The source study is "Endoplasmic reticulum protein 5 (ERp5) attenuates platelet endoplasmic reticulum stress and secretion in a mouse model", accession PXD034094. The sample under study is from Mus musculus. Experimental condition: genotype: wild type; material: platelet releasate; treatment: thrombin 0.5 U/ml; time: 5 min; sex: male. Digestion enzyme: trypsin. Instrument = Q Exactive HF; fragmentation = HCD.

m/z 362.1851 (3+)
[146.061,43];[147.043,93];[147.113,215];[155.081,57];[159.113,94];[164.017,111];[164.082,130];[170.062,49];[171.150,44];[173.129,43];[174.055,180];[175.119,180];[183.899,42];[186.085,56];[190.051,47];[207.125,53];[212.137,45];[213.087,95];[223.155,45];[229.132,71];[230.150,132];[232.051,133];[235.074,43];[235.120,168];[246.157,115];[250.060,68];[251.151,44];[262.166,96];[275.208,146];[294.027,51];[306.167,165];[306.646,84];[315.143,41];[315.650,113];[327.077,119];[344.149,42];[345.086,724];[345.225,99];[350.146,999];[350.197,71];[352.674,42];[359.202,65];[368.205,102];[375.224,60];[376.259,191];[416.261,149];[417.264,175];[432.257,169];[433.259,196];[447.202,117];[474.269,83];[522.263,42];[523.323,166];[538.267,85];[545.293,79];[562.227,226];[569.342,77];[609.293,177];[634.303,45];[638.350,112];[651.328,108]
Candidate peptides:
  (+26)-HADPDFTKK (confidence 0.80)
  something unlisted (confidence 0.20)
Observed mass: 1083.533 Da
Identified fragments: 147.113 [y1]; 164.082 [b1]; 207.125 [a2]; 235.120 [b2]; 262.166 [y4(2+)]; 275.208 [y2]; 350.146 [b3]; 359.202 [y6-H2O(2+)]; 368.205 [y6(2+)]; 376.259 [y3]; 447.202 [b4]; 523.323 [y4]; 562.227 [b5]; 638.350 [y5]